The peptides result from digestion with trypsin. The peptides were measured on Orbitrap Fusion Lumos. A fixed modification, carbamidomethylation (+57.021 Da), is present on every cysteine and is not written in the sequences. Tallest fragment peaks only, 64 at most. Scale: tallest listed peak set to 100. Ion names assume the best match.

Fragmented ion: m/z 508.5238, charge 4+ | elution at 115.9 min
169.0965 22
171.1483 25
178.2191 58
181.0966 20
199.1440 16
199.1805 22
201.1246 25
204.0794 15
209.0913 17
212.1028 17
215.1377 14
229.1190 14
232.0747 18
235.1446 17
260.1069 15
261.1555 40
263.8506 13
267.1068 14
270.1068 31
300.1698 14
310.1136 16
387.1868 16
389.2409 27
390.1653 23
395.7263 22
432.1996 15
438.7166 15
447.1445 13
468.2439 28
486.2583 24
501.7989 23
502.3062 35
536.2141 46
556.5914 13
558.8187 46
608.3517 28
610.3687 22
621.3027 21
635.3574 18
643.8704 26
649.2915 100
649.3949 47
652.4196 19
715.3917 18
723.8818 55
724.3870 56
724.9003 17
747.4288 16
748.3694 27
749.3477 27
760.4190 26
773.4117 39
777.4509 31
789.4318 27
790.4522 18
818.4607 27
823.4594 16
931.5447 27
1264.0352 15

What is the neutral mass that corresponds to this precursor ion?
Neutral mass = 4 × (m/z − 1.00728) = 2030.066 Da.

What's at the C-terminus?
Lysine [K].

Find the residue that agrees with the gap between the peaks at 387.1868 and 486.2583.
The gap amounts to 99.0715; the matching residue is valine (V) at residue mass 99.0684.

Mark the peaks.
| m/z | ion |
|---|---|
| 261.16 | y2 +NK |
| 610.37 | y5 +HVL |
| 747.43 | y6 +H |
| 818.46 | y7 +A |
| 931.54 | y8 +L |
| 501.80 | y9^2 +A |
| 558.82 | y10^2 +N |
| 608.35 | y11^2 +V |
| 643.87 | y12^2 +A |
| 723.88 | y13^2 +C |
| 773.41 | y14^2 +V |
| 387.19 | b4 |
| 486.26 | b5 +V |
| 635.36 | y12-NH3^2 |
| 270.11 | b3-H2O |
| 468.24 | b5-H2O |
| 724.39 | y13^2 iso1 |

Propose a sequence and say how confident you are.
GTEVVVCAVNALAHHVLNK - high, 99%

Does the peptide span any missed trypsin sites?
No missed sites.

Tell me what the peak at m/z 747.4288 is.
Identity of m/z 747.4288: y6 - the last 6 residues (HHVLNK), charge 1+.